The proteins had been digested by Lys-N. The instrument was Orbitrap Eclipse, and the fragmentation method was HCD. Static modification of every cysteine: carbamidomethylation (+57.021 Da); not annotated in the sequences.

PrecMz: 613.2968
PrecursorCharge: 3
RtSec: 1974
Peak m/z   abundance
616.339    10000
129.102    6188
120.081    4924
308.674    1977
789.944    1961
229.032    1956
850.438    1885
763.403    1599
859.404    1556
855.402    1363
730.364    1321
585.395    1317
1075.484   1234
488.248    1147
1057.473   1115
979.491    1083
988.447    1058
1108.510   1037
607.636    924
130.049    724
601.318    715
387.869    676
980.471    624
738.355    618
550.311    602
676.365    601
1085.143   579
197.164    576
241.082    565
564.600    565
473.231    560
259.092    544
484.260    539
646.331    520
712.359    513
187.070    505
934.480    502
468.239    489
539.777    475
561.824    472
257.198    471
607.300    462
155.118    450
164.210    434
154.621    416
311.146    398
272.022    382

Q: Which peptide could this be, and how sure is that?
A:
1. KTEELEEESFPERSK (very high)

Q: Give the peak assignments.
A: imm. F 120.081 | y1-H2O 129.102 | int. EE-H2O 241.082 | int. EE 259.092 | y5++ 308.674 | b5 601.318 | precursor-H2O+++ 607.300 | precursor-H2O+++ isotope 607.636 | y5 616.339 | b6-H2O 712.359 | b6 730.364 | y6 763.403 | y7 850.438 | y14++ 855.402 | b7 859.404 | y8 979.491 | b8 988.447 | b9-H2O 1057.473 | b9 1075.484 | y9 1108.510

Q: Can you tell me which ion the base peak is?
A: m/z 616.339 is labelled y5, which refers to the last 5 residues (PERSK), charge 1+.

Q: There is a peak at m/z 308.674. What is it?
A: The peak at m/z 308.674 is y5++: the last 5 residues (PERSK), charge 2+.

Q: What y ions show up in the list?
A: y5, y6, y7, y8, y9 and y14.